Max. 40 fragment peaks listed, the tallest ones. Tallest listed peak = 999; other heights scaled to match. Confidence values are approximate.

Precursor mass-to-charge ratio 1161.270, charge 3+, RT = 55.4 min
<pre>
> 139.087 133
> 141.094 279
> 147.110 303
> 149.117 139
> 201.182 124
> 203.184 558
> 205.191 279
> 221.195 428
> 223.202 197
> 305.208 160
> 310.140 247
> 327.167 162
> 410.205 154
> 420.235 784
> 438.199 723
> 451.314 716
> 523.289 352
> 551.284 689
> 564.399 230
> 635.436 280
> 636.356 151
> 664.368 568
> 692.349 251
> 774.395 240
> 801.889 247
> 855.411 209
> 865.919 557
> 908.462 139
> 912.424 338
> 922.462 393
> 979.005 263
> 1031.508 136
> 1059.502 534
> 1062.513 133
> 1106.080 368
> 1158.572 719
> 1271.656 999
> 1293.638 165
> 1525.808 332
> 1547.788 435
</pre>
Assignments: 451.314 y1, 564.399 y2, 635.436 y3, 1525.808 y11, 1106.080 y17^2, 420.235 b1, 692.349 b4, 855.411 b5, 912.424 b6, 1059.502 b7, 1158.572 b8, 1271.656 b9, 1031.508 a7
Interpretation: [+304.2054]-DTGNYGFVLPPDQIIPTGEETFEALK[+304.2054] and a sodium ion in place of a proton (+21.982 Da), position not fixed by the fragments, about even

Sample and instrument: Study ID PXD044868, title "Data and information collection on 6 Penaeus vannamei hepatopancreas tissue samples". The sample comes from Penaeus vannamei. The sample: material: hepatopancreas; treatment: white spot syndrome virus infection; time: 12 h post infection. Proteolysis: trypsin. Spectra were acquired on Q Exactive HF.